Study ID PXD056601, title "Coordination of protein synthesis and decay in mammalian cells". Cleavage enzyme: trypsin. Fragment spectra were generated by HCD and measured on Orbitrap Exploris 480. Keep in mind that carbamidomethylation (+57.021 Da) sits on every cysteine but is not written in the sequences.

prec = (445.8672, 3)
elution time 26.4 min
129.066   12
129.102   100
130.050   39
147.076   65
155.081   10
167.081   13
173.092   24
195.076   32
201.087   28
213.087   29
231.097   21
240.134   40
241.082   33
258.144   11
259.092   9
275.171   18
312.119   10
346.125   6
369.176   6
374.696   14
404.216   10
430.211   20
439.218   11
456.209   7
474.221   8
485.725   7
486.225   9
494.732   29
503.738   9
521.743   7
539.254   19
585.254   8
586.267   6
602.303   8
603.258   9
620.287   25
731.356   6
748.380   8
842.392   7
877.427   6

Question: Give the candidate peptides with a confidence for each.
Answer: EEAEEKSEEKQ (prob. 99%)

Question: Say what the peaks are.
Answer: 129.066 (y(1)-18), 130.050 (y(1)-17), 147.076 (y(1)), 173.092 (internal EA-28), 201.087 (internal EA), 231.097 (a(2)), 241.082 (b(2)-18), 258.144 (y(2)-17), 259.092 (b(2)), 275.171 (y(2)), 312.119 (b(3)-18), 346.125 (internal SEE), 374.696 (y(6)^2+), 404.216 (y(3)), 430.211 (y(7)-18^2+), 439.218 (y(7)^2+), 474.221 (internal EEKS), 494.732 (y(8)-18^2+), 503.738 (y(8)^2+), 539.254 (y(9)^2+), 586.267 (b(10)-18^2+), 603.258 (y(5)-17), 620.287 (y(5)), 731.356 (y(6)-17), 748.380 (y(6)), 877.427 (y(7))

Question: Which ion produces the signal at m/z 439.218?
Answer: The peak at m/z 439.218 belongs to y(7)^2+, i.e. the last 7 residues (EKSEEKQ), charge 2+.

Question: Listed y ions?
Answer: y1, y2, y3, y5, y6, y7, y8 and y9.